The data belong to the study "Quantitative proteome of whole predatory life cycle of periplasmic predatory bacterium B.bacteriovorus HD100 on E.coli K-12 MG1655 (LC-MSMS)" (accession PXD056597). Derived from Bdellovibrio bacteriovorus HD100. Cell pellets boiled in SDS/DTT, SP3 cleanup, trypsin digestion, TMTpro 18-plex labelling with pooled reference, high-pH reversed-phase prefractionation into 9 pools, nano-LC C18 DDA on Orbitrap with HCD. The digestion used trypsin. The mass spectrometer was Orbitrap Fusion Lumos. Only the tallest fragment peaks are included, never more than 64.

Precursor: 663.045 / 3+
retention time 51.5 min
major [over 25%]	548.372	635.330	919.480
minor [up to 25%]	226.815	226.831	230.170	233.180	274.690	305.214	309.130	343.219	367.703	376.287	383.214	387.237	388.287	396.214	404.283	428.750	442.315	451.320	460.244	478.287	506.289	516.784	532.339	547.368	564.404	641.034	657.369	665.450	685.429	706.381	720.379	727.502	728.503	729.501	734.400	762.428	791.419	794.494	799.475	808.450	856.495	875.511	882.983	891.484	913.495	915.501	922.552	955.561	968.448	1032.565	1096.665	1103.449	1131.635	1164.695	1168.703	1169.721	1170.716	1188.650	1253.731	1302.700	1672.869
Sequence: (+304.21)-GGSEVGQLVGNHPK(+304.21)
Conf.: high, 99%
Mods: a TMTpro tag on the N-terminus and a TMTpro tag on K14
Monoisotopic mass: 1986.1144 Da
Intensity explained: 54%
Bond coverage: 11 of 13
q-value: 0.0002
Peak labels: 274.690 = y2 2+; 305.214 = whole tag; 309.130 = GNH internal; 343.219 = y3 2+; 428.750 = y5 2+; 451.320 = y1; 478.287 = y6 2+; 506.289 = b3; 548.372 = y2; 635.330 = b4; 657.369 = prec-NH3 3+; 685.429 = y3; 720.379 = b12 2+; 734.400 = b5; 791.419 = b6; 799.475 = y4; 856.495 = y5; 891.484 = a7; 919.480 = b7; 955.561 = y6; 1032.565 = b8; 1131.635 = b9; 1188.650 = b10; 1253.731 = y9; 1302.700 = b11